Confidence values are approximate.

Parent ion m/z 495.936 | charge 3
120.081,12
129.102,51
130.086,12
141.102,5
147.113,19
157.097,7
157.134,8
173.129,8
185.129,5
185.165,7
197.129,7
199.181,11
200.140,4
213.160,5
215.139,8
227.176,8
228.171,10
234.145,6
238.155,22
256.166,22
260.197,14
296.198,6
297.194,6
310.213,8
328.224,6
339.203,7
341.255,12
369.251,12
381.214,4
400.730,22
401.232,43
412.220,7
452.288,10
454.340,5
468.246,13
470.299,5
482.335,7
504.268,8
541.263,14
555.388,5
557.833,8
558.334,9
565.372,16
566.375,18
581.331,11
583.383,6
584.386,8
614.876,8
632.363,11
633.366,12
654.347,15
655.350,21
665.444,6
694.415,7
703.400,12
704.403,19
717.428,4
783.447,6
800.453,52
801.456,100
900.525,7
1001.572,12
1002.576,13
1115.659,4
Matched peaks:
147.11 y1
234.15 y2
468.25 y4
581.33 y5
694.42 y6
129.10 b2++
238.16 b4++
130.09 y1-NH3
120.08 F immonium
Proposed peptide: KKAFN(+0.98)N(+0.98)SIIFSSK
Confidence in the match: fairly high
Close rivals: -
Modified residues: deamidation on N5 and deamidation on N6
Elemental formula: C68H108N16O21
Theoretical neutral mass: 1484.7875 Da
Explained intensity: 18%
Bond coverage: 7 of 12
Precursor neutral mass: 1484.786 Da
Residues the ladder does not order: A3-F4, N5-S7, F10-S11

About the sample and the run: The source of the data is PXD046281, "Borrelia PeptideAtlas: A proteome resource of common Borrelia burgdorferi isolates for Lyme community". The material is from Borreliella burgdorferi. Conditions of this sample: run type: fraction series; strain: B31-5A4; extract: total proteome, high pH reversed-phase fractionation; fraction: fraction 8.